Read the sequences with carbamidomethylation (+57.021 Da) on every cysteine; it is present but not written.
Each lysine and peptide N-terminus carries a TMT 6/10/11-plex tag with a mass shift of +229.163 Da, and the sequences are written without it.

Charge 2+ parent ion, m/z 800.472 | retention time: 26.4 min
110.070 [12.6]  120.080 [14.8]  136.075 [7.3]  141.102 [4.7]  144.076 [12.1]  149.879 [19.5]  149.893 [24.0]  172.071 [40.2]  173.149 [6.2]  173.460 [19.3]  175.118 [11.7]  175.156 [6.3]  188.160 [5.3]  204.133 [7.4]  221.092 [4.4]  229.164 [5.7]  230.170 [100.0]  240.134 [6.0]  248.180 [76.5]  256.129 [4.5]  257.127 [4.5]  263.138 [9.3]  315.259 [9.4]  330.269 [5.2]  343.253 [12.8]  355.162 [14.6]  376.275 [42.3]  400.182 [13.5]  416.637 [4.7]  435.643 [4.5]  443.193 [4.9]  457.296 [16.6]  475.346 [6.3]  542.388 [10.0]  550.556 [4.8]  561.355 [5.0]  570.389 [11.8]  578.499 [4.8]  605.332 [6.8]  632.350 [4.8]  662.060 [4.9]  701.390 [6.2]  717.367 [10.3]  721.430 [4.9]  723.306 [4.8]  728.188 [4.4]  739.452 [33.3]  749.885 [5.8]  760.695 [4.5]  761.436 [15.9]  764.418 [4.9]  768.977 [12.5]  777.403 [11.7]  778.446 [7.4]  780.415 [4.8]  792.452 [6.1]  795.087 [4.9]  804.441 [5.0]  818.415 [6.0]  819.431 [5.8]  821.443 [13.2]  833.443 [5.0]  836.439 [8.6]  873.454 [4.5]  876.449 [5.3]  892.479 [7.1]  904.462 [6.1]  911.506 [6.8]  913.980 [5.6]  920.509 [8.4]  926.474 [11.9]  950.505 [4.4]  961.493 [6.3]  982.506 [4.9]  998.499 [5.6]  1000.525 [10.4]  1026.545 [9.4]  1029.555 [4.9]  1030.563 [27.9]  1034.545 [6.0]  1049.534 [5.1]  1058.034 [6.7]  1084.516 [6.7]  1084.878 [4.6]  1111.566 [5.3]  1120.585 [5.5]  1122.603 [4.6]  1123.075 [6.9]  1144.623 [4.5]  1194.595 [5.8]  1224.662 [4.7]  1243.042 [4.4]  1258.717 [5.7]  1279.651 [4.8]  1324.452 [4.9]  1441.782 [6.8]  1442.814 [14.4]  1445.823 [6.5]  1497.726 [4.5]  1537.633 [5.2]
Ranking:
  INLPEDDVVK, probability 0.99
Calculated monoisotopic mass: 1598.9285 Da
Matched intensity: 25%
Cleavages seen: 7 of 9
Peak labels: y1 (376.275); y2 (475.346); y7 (1030.563); b1 (343.253); b2 (457.296); b3 (570.389); b6 (911.506); b7 (1026.545); b9 (1224.662); a1 (315.259); a3 (542.388); whole tag (230.170)

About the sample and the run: Derived from Arabidopsis thaliana. Recorded for this sample: material: seedling. Enzymatic digestion was performed using trypsin. Tandem mass spectra were obtained on Q Exactive by means of HCD fragmentation.